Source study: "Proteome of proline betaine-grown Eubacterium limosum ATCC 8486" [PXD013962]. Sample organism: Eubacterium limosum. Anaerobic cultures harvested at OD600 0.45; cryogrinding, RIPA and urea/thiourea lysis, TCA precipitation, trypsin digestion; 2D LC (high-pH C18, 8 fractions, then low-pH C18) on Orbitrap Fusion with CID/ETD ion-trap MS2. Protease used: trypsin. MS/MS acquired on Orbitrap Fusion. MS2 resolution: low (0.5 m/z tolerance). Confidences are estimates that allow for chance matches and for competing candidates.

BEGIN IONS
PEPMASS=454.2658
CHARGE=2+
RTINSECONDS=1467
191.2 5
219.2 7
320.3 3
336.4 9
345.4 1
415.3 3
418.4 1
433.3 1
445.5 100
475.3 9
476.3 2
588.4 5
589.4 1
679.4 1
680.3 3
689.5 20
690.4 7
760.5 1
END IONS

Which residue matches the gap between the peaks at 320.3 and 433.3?
The residue mass of leucine or isoleucine (L/I) is 113.1, which matches the gap of 113.0.

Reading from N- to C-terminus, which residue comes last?
Lysine (K).

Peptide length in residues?
A total of 9 residues.

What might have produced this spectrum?
FATIGSIAK
Estimated confidence: 99%
Close rivals: -

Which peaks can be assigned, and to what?
191.2: a2
219.2: b2
320.3: b3
336.4: y7-18^2
415.3: b4-18
433.3: b4
445.5: precursor-18^2
475.3: y5
476.3: y5 isotope
588.4: y6
589.4: y6 isotope
689.5: y7
690.4: b7

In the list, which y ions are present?
y5, y6 and y7.

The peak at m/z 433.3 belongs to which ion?
The peak at m/z 433.3 is b4: the first 4 residues (FATI), charge 1+.